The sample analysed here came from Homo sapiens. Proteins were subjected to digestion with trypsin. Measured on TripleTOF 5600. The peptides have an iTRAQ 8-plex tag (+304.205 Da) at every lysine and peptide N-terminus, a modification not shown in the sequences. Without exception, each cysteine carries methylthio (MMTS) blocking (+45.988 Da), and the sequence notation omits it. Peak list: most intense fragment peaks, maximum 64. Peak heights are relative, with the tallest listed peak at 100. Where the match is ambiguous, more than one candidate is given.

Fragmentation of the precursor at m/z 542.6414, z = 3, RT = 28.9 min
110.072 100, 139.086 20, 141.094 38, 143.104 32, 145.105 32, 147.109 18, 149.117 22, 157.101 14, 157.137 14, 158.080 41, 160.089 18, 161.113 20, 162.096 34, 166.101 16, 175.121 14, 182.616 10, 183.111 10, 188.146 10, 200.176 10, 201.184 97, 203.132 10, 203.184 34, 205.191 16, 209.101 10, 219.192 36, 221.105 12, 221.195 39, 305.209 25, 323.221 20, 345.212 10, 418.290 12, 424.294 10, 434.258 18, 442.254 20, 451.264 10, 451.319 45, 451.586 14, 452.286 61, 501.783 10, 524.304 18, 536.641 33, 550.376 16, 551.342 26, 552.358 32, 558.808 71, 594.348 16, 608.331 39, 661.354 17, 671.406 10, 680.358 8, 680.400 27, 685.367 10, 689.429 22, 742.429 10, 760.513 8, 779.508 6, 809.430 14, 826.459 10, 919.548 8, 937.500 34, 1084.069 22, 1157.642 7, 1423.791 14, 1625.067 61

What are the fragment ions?
451.319 is y1 +K | 552.358 is y2 +T | 689.429 is y3 +H | 345.212 is y3^2 | 452.286 is b1 +F | 551.342 is b2 +V | 680.400 is b3 +E | 809.430 is b4 +E | 937.500 is b5 +Q | 671.406 is y3-H2O | 424.294 is a1 | 536.641 is prec-H2O^3 | 110.072 is imm. H

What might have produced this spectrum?
FVEEQHTK (0.99)

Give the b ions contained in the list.
b1, b2, b3, b4 and b5.

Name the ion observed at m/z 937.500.
Identity of m/z 937.500: b5 - the first 5 residues (FVEEQ), charge 1+.